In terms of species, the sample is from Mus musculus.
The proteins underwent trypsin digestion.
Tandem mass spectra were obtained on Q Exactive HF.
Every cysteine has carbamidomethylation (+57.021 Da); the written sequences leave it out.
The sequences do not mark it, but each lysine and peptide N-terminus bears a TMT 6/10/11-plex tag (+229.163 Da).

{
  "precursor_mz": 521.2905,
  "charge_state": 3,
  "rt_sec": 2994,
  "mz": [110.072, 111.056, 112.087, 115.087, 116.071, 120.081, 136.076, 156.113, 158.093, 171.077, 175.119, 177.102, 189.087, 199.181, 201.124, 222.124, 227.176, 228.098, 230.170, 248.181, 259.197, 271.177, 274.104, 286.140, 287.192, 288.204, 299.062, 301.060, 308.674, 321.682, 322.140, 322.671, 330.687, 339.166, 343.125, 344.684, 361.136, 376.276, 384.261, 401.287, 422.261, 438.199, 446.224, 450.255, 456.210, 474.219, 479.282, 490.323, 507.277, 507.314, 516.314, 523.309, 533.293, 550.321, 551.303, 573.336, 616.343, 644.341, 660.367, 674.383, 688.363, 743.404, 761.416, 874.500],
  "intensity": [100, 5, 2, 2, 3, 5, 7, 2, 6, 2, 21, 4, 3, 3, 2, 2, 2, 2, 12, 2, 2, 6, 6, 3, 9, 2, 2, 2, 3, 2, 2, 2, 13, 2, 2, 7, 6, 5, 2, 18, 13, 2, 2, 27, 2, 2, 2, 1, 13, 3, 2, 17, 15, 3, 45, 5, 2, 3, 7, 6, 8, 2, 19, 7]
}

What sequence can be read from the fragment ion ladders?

For precursor m/z 521.2905 and charge 3+: neutral mass 1560.850 Da.

In the y series, reading runs from the C-terminus and begins at water plus a proton (19.018):
y1 175.119: +156.101 = R
y2 288.204: +113.085 = L/I
y3 401.287: +113.083 = L/I
y4 516.314: +115.027 = D
y5 573.336: +57.022 = G
y6 674.383: +101.047 = T
y7 761.416: +87.033 = S
y8 874.500: +113.084 = L/I
Last y ion to whole peptide (MH+): 687.36 = a stretch that the mass alone does not identify

From the N-terminus, the b series, with one proton (1.007) as its origin:
b1 287.192: +286.185 = G with the terminal +229.16
b2 450.255: +163.063 = Y
b3 551.303: +101.048 = T
b4 688.363: +137.060 = H

The spectrum is assigned to GYTHLSTGDLLR, calculated mass 1560.846 Da. The mass differences alone cannot distinguish L from I.

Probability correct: 99%
Marked peaks:
175.12	y1
288.20	y2
401.29	y3
516.31	y4
573.34	y5
674.38	y6
761.42	y7
874.50	y8
287.19	b1
450.26	b2
551.30	b3
688.36	b4
344.68	b4++
158.09	y1-NH3
271.18	y2-NH3
384.26	y3-NH3
743.40	y7-H2O
533.29	b3-H2O
259.20	a1
422.26	a2
523.31	a3
660.37	a4
171.08	internal ST-H2O
189.09	internal ST
199.18	internal LL-CO
201.12	internal LS
227.18	internal LL
274.10	internal TGD
286.14	internal GDL
361.14	internal STGD
110.07	immonium H
112.09	immonium R-NH3
136.08	immonium Y
230.17	cleaved tag